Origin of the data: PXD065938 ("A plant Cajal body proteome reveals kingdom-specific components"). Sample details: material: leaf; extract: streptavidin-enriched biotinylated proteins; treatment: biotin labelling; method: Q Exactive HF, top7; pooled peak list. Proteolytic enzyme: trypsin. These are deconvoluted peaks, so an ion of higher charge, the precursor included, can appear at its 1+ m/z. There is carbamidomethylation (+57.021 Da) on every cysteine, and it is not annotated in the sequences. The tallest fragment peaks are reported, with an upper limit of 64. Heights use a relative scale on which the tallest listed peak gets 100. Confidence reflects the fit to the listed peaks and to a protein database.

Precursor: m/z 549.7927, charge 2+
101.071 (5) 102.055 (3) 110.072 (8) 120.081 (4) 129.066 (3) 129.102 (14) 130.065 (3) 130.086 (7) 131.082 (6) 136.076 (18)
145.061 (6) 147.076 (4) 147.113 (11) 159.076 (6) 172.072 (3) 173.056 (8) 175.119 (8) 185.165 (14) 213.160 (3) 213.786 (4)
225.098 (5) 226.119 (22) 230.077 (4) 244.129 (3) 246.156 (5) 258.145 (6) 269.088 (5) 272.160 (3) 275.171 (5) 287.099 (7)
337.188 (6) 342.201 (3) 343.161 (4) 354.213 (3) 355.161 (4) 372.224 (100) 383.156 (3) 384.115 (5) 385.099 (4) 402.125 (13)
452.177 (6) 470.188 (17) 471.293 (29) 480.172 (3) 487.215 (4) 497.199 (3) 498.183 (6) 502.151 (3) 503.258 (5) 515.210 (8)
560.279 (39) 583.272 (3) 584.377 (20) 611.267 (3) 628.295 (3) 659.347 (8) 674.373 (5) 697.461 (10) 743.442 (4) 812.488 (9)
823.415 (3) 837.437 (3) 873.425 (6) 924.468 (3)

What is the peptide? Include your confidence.
DGNDLIVPQK (prob. 99%)

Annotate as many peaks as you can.
147.113 y1, 275.171 y2, 372.224 y3, 471.293 y4, 584.377 y5, 697.461 y6, 812.488 y7, 173.056 b2, 287.099 b3, 402.125 b4, 515.210 b5, 628.295 b6, 129.102 y1-H2O, 130.086 y1-NH3, 258.145 y2-NH3, 354.213 y3-H2O, 269.088 b3-H2O, 384.115 b4-H2O, 385.099 b4-NH3, 497.199 b5-H2O, 498.183 b5-NH3, 611.267 b6-NH3, 145.061 a2, 487.215 a5, 172.072 GN internal, 185.165 IV-CO internal, 213.160 IV internal, 226.119 PQ internal, 230.077 ND internal, 342.201 DLI internal, 343.161 NDL internal, 101.071 imm Q

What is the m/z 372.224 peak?
Peak m/z 372.224 -> y3: the last 3 residues (PQK), charge 1+.

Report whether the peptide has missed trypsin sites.
The peptide contains none.

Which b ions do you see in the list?
b2, b3, b4, b5 and b6.